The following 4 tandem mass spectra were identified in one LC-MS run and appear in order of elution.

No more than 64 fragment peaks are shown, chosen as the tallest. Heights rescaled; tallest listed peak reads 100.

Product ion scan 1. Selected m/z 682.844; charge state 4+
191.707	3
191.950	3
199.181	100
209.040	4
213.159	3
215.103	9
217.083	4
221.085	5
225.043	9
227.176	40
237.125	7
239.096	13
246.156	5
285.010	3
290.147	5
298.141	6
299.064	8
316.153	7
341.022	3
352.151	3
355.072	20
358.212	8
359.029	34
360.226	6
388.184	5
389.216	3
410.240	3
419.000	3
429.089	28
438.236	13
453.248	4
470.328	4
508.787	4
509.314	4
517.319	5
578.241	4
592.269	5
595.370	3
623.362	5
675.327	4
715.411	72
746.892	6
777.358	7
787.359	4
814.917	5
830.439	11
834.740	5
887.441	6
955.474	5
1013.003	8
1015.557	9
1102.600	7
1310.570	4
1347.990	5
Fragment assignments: 290.15 -> y2, 389.22 -> y3, 517.32 -> y4, 715.41 -> y6, 358.21 -> y6 2+, 830.44 -> y7, 1015.56 -> y9, 1102.60 -> y10, 814.92 -> y16 2+, 955.47 -> y19 2+, 675.33 -> y21 3+, 834.74 -> y25 3+, 227.18 -> b2, 199.18 -> a2, 213.16 -> internal-IV, 215.10 -> internal-VD, 217.08 -> internal-DT, 298.14 -> internal-VDT-H2O, 316.15 -> internal-VDT, 388.18 -> internal-SGKD
Hits:
  IIVDTYGGHGSHGGGAFSGKDPTKVDR (good, 90%)
Bond coverage: 11 of 26
Stretches of unproven order: V3-Y6, H9-S11, H12-F17, G19-K20, P22-T23, D26-R27

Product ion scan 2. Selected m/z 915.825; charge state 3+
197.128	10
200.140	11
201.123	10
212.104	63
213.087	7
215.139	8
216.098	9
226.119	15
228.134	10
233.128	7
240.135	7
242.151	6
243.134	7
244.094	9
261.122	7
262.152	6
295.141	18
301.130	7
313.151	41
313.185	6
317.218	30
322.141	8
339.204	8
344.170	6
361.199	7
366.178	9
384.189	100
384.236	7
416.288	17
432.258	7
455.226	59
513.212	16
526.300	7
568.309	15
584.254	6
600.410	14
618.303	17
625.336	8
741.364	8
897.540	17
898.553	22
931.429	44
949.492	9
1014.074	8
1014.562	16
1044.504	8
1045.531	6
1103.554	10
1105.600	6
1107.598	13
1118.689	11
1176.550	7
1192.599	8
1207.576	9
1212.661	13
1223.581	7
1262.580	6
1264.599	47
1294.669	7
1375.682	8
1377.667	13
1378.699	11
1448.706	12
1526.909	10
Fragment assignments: 317.22 -> y3, 416.29 -> y4, 600.41 -> y6, 1118.69 -> y10, 1526.91 -> y14, 1014.07 -> y19 2+, 1212.66 -> y22 2+, 322.14 -> b3
Hits:
  SAYPNWDASQVTAHVNKYIALVGLK (good, 90%)
Bond coverage: 7 of 24
Stretches of unproven order: S1-Y3, P4-W6, D7-V11, T12-V15, N16-I19, A20-L21, G23-K25

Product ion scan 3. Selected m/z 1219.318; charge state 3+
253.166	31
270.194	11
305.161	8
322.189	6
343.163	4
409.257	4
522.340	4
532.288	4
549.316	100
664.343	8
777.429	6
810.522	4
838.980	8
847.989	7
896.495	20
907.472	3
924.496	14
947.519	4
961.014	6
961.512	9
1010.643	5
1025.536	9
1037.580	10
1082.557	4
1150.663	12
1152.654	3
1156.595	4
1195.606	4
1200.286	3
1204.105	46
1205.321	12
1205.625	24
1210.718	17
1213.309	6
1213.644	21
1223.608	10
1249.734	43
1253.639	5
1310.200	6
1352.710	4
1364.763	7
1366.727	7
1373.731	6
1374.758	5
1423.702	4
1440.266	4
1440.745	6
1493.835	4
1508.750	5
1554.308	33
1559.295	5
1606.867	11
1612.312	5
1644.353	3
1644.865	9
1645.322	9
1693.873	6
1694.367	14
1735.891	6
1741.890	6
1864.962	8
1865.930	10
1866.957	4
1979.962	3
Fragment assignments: 322.19 -> y2, 549.32 -> y4, 664.34 -> y5, 777.43 -> y6, 924.50 -> y7, 1037.58 -> y8, 1150.66 -> y9, 1249.73 -> y10, 1364.76 -> y11, 1606.87 -> y13, 1735.89 -> y14, 1864.96 -> y15, 1979.96 -> y16, 1223.61 -> y19 2+, 1423.70 -> y23 2+, 1508.75 -> y25 2+, 1559.30 -> y26 2+, 1644.35 -> y28 2+, 1693.87 -> y29 2+, 270.19 -> b2, 810.52 -> b8, 1010.64 -> b10, 1210.72 -> b12, 838.98 -> b15 2+, 896.50 -> b16 2+, 961.01 -> b17 2+, 1025.54 -> b18 2+, 1082.56 -> b19 2+, 1204.11 -> b21 2+, 1253.64 -> b22 2+, 1366.73 -> b24 2+, 1440.27 -> b25 2+, 1554.31 -> b27 2+, 305.16 -> y2-NH3, 532.29 -> y4-NH3, 907.47 -> y7-NH3, 253.17 -> b2-NH3, 409.26 -> b4-NH3, 522.34 -> b5-NH3, 1213.31 -> parent-H2O 3+, 1213.64 -> parent-NH3 3+, 343.16 -> internal-QDV, 961.51 -> b17 2+ isotope, 1644.87 -> y28 2+ isotope, 1694.37 -> y29 2+ isotope
Hits:
  LRVGLTGLTVAEYFRDEENQDVLLFIDNIFR (firm, 99%)
Bond coverage: 21 of 30
Stretches of unproven order: L1-R2, G4-L5, G7-L8, T9-V10, A11-E12, Y13-R15, N28-I29, F30-R31

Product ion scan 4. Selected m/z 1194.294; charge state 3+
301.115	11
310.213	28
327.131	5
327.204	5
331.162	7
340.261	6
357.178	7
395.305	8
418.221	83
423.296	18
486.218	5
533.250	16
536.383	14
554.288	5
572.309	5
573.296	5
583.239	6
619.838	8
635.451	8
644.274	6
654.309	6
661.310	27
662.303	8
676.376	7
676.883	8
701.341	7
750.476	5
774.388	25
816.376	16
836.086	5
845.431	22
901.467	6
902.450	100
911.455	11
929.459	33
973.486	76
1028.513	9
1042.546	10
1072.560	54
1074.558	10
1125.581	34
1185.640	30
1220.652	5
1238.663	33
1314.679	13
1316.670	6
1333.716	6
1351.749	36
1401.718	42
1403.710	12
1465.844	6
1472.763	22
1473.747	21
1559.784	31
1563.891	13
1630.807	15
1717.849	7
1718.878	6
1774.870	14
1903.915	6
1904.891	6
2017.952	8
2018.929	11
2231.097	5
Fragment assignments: 418.22 -> y3, 533.25 -> y4, 661.31 -> y5, 774.39 -> y6, 845.43 -> y7, 902.45 -> y8, 973.49 -> y9, 1072.56 -> y10, 1185.64 -> y11, 1314.68 -> y12, 1401.72 -> y13, 1472.76 -> y14, 1559.78 -> y15, 1630.81 -> y16, 1717.85 -> y17, 1774.87 -> y18, 1903.92 -> y19, 2017.95 -> y20, 331.16 -> b3, 572.31 -> b5, 701.34 -> b6, 816.38 -> b7, 929.46 -> b8, 1125.58 -> b10, 1238.66 -> b11, 619.84 -> b11 2+, 1351.75 -> b12, 676.38 -> b12 2+, 1563.89 -> b14, 644.27 -> y5-NH3, 554.29 -> b5-H2O, 911.46 -> b8-H2O, 1220.65 -> b11-H2O, 1333.72 -> b12-H2O, 901.47 -> a8, 301.12 -> internal-NEG, 310.21 -> internal-LPV, 327.20 -> internal-LVN, 340.26 -> internal-IIL, 357.18 -> internal-DQL, 423.30 -> internal-LPVI, 486.22 -> internal-DQLE, 536.38 -> internal-PVIIL, 635.45 -> internal-PVIILV, 676.88 -> b12 2+ isotope
Hits:
  SKDQLEDLPVIILVNEGSASASEIVAGALQDWGR (firm, 99%)
Bond coverage: 26 of 33
Stretches of unproven order: S1-D3, Q4-L5, P9-V10, L13-V14, W32-R34

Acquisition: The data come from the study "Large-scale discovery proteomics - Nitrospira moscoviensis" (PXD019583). Taxonomy: Nitrospira moscoviensis. Sample conditions: strain: M-1; genome: NZ_CP011801.1; material: cells; medium: NOB mineral salts medium with nitrite; setting: membrane bioreactor, steady state; extract: membrane protein fraction (DDM solubilised). Digestion: trypsin. Which instrument? Q Exactive.